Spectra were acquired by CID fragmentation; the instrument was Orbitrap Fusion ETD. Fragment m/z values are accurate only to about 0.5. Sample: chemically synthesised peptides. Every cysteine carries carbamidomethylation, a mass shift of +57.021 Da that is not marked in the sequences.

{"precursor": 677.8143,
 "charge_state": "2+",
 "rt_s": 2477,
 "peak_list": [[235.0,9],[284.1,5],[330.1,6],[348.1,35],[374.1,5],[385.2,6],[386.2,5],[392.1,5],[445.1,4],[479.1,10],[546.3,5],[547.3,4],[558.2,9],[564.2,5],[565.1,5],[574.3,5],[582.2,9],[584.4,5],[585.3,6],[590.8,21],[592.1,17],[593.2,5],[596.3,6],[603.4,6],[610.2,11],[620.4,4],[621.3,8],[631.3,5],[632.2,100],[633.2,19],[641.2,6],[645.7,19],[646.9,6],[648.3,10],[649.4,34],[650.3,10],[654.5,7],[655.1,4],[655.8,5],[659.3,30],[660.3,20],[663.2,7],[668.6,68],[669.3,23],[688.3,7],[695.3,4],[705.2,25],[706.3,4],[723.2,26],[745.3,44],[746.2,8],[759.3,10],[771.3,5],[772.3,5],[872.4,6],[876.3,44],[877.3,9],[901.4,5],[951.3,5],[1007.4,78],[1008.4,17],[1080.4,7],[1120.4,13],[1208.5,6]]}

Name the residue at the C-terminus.
The residue is lysine (K).

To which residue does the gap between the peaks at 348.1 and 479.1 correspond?
It works out to 131.0, which fits methionine (M) (residue mass 131.0).

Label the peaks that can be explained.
{"y5": 632.2, "y6": 745.3, "y7": 876.3, "y8": 1007.4, "y9": 1120.4, "b2": 235.0, "b3": 348.1, "b4": 479.1, "b5": 610.2, "b6": 723.2, "b8": 951.3, "b9": 1080.4, "b10": 1208.5, "b3-18": 330.1, "b5-18": 592.1, "b6-18": 705.2, "a5": 582.2, "a6": 695.3, "parent-18^2": 668.6, "b5-18 iso1": 593.2, "y5 iso1": 633.2, "b6-18 iso1": 706.3, "y6 iso1": 746.2, "y7 iso1": 877.3, "y8 iso1": 1008.4}

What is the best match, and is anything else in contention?
M(ox)SIMMLPMEQK (0.99)

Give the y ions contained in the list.
y5, y6, y7, y8 and y9.

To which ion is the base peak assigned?
The identity of the m/z 632.2 peak is y5: the last 5 residues (PMEQK), charge 1+.

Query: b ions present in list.
b2, b3, b4, b5, b6, b8, b9 and b10.